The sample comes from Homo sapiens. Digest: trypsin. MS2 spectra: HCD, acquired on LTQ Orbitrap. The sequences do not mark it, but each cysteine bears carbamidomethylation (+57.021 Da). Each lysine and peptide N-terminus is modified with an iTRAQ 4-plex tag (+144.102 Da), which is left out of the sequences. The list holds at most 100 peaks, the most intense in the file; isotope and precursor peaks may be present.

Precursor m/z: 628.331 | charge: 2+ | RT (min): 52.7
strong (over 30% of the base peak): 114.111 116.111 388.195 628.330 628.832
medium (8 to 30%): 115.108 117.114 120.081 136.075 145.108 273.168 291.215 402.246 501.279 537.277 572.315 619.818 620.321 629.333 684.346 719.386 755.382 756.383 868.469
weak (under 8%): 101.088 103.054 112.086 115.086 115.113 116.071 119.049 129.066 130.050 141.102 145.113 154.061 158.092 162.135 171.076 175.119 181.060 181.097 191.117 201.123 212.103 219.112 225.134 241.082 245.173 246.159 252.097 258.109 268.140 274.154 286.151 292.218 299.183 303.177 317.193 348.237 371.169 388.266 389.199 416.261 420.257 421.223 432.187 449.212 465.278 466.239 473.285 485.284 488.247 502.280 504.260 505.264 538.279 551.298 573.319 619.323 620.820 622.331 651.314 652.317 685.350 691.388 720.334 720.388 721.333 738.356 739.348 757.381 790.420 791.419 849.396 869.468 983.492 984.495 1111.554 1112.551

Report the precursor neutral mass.
From (m/z − 1.00728) × 2 we get 1254.647 Da.

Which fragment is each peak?
112.086 imm. R-NH3, 114.111 reporter ion, 115.108 reporter ion, 115.113 reporter ion, 116.111 reporter ion, 117.114 reporter ion, 120.081 imm. F, 136.075 imm. Y, 145.108 intact tag, 158.092 y(1)-NH3, 175.119 y(1), 191.117 AF-CO internal, 219.112 AF internal, 245.173 a(1), 273.168 b(1), 286.151 y(2)-NH3, 303.177 y(2), 371.169 b(2)-NH3, 388.195 b(2), 389.199 b(2) 13C, 449.212 y(3)-NH3, 466.239 y(3), 473.285 a(3), 501.279 b(3), 502.280 b(3) 13C, 537.277 y(4), 538.279 y(4) 13C, 572.315 b(4), 573.319 b(4) 13C, 619.323 precursor-H2O++, 619.818 precursor-NH3++, 620.321 precursor-NH3++ 13C, 620.820 precursor-NH3++ 13C2, 628.330 precursor++, 628.832 precursor++ 13C, 629.333 precursor++ 13C2, 684.346 y(5), 685.350 y(5) 13C, 691.388 a(5), 719.386 b(5), 720.388 b(5) 13C, 738.356 y(6)-NH3, 755.382 y(6), 756.383 y(6) 13C, 757.381 y(6) 13C2, 790.420 b(6), 791.419 b(6) 13C, 868.469 y(7), 869.468 y(7) 13C, 983.492 y(8), 984.495 y(8) 13C

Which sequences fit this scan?
QDIAFAYQR, probability 0.99

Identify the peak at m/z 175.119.
m/z 175.119 corresponds to y(1), i.e. the last residue (R), charge 1+.